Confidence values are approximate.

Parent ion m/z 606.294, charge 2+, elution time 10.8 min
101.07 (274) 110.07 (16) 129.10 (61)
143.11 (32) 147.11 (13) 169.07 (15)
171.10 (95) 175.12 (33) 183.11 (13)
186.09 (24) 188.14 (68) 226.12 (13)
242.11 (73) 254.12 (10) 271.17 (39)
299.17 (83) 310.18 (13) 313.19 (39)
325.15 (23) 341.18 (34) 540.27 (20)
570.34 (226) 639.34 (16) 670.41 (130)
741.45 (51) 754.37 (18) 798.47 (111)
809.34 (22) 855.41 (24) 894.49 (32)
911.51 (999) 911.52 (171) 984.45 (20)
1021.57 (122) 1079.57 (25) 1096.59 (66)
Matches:
1. LNETDVTEYK, 0.90
Modifications: none; Theoretical neutral mass: 1210.5717 Da; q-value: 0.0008; Order taken from the database: L1-N2, T7-E8
Fragment assignments:
101.07 (274) [?] 110.07 (16) [?] 129.10 (61) [?]
143.11 (32) [?] 147.11 (13) [y1] 169.07 (15) [?]
171.10 (95) [?] 175.12 (33) [?] 183.11 (13) [?]
186.09 (24) [?] 188.14 (68) [?] 226.12 (13) [?]
242.11 (73) [?] 254.12 (10) [?] 271.17 (39) [?]
299.17 (83) [?] 310.18 (13) [y2] 313.19 (39) [?]
325.15 (23) [?] 341.18 (34) [?] 540.27 (20) [y4]
570.34 (226) [?] 639.34 (16) [y5] 670.41 (130) [?]
741.45 (51) [?] 754.37 (18) [y6] 798.47 (111) [?]
809.34 (22) [?] 855.41 (24) [y7] 894.49 (32) [?]
911.51 (999) [?] 911.52 (171) [?] 984.45 (20) [y8]
1021.57 (122) [?] 1079.57 (25) [?] 1096.59 (66) [?]

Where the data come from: The digesting enzyme was trypsin.